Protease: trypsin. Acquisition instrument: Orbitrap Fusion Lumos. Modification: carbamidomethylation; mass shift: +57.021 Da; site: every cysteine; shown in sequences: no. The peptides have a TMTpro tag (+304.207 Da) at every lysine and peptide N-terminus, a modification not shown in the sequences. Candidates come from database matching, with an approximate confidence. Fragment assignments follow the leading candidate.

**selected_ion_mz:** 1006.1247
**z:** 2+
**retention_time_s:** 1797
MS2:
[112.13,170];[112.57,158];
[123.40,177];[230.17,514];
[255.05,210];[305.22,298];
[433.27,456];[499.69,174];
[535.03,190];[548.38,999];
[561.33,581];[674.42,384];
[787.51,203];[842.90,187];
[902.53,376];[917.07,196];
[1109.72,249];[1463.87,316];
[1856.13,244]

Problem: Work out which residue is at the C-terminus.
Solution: K, lysine.

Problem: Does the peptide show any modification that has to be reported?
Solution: No.

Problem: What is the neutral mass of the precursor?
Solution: 2010.235 Da, calculated as (m/z − 1.00728) × 2.

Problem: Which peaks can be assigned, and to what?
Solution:
- 548.38: y2 +PK
- 1109.72: y4 +EK
- 433.27: b1 +Q
- 561.33: b2 +Q
- 674.42: b3 +I
- 787.51: b4 +L
- 902.53: b5 +D
- 1463.87: b7 +EK
- 305.22: whole tag

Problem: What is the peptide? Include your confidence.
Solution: QQILDEKPK
Match probability: 0.99

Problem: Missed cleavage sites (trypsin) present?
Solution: No, none.

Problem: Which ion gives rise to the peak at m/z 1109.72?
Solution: m/z 1109.72 is labelled y4, which refers to the last 4 residues (EKPK), charge 1+.

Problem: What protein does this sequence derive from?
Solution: 1-phosphatidylinositol 4,5-bisphosphate phosphodiesterase beta-1 (Plcb1, Q9Z1B3), residues 1133 to 1141 (other genes whose proteins hold it: 1).

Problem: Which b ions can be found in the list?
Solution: b1, b2, b3, b4, b5 and b7.